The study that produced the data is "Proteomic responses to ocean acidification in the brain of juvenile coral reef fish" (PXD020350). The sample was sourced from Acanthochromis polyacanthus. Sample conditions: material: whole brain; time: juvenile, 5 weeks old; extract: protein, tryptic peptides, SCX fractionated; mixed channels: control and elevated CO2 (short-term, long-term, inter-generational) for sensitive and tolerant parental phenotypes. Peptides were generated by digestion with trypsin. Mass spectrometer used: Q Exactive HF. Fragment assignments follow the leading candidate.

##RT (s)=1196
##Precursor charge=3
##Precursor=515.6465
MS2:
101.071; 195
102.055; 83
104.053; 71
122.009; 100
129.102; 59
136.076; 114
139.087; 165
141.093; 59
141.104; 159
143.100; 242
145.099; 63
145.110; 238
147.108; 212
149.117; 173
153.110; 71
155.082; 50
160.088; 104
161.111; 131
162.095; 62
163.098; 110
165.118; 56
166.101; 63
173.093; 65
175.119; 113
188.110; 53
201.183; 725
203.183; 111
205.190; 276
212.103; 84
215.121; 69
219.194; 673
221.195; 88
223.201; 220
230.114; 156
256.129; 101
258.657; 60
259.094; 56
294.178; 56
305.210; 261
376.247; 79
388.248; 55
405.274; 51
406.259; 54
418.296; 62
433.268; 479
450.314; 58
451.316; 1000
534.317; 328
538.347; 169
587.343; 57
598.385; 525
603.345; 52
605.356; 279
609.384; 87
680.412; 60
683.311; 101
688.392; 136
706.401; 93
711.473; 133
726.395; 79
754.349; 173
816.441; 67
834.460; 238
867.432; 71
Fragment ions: {"451.316": "y(1) +K[+304.2054]", "598.385": "y(2) +F", "711.473": "y(3) +L", "433.268": "b(1) +[+304.2054]-Q", "534.317": "b(2) +T", "605.356": "b(3) +A", "706.401": "b(4) +T", "834.460": "b(5) +Q", "587.343": "b(3)-H2O", "688.392": "b(4)-H2O", "405.274": "a(1)", "101.071": "immonium Q", "305.210": "whole tag"}
Candidate sequences:
* [+304.2054]-QTATQLFK[+304.2054] 0.99
Molecular formula: C56[13C]14H117N17[15N]2O19
Monoisotopic mass: 1543.9184 Da
Intensity explained: 37%
Backbone bonds with an ion: 7 of 7
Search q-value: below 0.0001
From protein: 60S ribosomal protein L7a (A0A3Q1GT63)
Residues: 90-97
Protein's organism: Acanthochromis polyacanthus